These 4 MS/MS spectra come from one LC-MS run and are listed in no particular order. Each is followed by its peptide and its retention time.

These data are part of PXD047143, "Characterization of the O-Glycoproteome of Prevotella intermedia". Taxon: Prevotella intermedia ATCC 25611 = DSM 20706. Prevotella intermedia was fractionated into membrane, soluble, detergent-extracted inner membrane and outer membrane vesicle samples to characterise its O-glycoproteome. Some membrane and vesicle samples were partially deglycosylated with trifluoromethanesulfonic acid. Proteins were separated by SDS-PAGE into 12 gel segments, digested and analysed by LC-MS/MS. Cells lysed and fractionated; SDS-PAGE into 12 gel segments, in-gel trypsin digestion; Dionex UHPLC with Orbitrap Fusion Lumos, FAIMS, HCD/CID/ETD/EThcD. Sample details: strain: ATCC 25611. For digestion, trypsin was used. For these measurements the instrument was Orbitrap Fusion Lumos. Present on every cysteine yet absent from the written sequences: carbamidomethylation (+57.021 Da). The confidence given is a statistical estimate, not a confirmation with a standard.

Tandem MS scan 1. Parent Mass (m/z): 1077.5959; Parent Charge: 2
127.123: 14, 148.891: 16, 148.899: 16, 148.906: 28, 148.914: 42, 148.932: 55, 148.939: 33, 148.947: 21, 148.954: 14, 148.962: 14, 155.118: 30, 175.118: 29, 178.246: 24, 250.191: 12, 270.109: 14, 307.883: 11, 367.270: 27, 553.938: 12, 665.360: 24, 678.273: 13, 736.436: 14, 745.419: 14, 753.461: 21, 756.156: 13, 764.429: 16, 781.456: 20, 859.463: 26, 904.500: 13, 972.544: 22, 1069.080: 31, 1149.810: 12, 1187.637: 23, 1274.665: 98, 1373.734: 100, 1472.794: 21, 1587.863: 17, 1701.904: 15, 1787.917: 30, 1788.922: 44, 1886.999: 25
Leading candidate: [Delta:H(2)C(2)]-KLVSNNVVSSQLNSQIIER (high)
Labelled peaks:
175.118: y1
745.419: y6
859.463: y7
972.544: y8
1187.637: y10
1274.665: y11
1373.734: y12
1472.794: y13
1787.917: y16
1886.999: y17
155.118: b1
367.270: b3
781.456: b7
250.191: b2-H2O
665.360: b6-NH3
764.429: b7-NH3
127.123: a1
753.461: a7
1069.080: precursor-NH3 2+
1788.922: y16 13C
tR = 41.8 min

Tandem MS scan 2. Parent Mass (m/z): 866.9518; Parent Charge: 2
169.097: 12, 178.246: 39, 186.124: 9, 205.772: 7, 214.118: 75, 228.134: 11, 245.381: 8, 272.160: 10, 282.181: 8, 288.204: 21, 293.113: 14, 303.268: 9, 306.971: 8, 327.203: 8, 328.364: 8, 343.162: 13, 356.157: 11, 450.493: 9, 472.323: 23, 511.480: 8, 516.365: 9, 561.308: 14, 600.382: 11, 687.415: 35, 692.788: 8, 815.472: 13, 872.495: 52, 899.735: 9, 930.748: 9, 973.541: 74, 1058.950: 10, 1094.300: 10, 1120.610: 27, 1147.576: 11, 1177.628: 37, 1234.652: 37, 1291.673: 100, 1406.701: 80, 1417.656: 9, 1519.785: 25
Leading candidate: VNLDGGGFTGQSQALRL (very high)
Labelled peaks:
288.204: y2
472.323: y4
600.382: y5
687.415: y6
815.472: y7
872.495: y8
973.541: y9
1120.610: y10
1177.628: y11
1234.652: y12
1291.673: y13
1406.701: y14
1519.785: y15
214.118: b2
327.203: b3
186.124: a2
228.134: int(NL)
343.162: int(NLD)
tR = 44.5 min

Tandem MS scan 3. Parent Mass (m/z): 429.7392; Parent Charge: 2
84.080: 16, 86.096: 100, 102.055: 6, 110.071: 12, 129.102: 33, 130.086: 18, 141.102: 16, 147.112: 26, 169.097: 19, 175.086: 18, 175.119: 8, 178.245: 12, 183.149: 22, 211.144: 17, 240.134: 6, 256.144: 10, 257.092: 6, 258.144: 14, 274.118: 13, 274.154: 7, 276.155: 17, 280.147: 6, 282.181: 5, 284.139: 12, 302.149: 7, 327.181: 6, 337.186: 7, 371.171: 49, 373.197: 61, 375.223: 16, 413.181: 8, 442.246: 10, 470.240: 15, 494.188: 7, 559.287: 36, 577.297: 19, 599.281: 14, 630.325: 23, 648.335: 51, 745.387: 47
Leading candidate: LPAW[Oxidation]VEK (high)
Labelled peaks:
147.112: y1
276.155: y2
375.223: y3
577.297: y4
648.335: y5
745.387: y6
373.197: y6 2+
211.144: b2
282.181: b3
129.102: y1-H2O
130.086: y1-NH3
258.144: y2-H2O
559.287: y4-H2O
280.147: y4-H2O 2+
630.325: y5-H2O
183.149: a2
141.102: int(PA-CO)
169.097: int(PA)
274.118: int(AW[Oxidation])
274.154: int(W[Oxidation]V-CO)
302.149: int(W[Oxidation]V)
371.171: int(PAW[Oxidation])
470.240: int(PAW[Oxidation]V)
599.281: int(PAW[Oxidation]VE)
84.080: imm(K-NH3)
86.096: imm(L/I)
102.055: imm(E)
tR = 29.1 min

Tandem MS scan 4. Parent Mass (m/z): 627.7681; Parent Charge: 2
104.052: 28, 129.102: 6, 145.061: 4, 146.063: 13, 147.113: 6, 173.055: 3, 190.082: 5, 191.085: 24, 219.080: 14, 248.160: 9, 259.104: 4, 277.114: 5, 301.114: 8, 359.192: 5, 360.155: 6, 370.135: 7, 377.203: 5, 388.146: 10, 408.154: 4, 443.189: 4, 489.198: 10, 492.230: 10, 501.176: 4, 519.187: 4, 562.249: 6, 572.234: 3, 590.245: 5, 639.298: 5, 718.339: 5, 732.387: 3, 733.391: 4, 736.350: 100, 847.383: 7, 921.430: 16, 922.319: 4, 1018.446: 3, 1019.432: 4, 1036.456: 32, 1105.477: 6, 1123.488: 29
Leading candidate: MSN[Deamidated]GQPFDETK (very high)
Labelled peaks:
147.113: y1
248.160: y2
377.203: y3
492.230: y4
639.298: y5
736.350: y6
921.430: y8
1036.456: y9
1123.488: y10
562.249: y10 2+
219.080: b2
519.187: b5
129.102: y1-H2O
359.192: y3-H2O
718.339: y6-H2O
847.383: y7-NH3
1018.446: y9-H2O
1019.432: y9-NH3
1105.477: y10-H2O
501.176: b5-H2O
191.085: a2
145.061: int(N[Deamidated]G-CO)
173.055: int(N[Deamidated]G)
301.114: int(N[Deamidated]GQ)
360.155: int(PFD)
388.146: int(SN[Deamidated]GQ)
489.198: int(PFDE)
590.245: int(PFDET)
104.052: imm(M)
tR = 27.4 min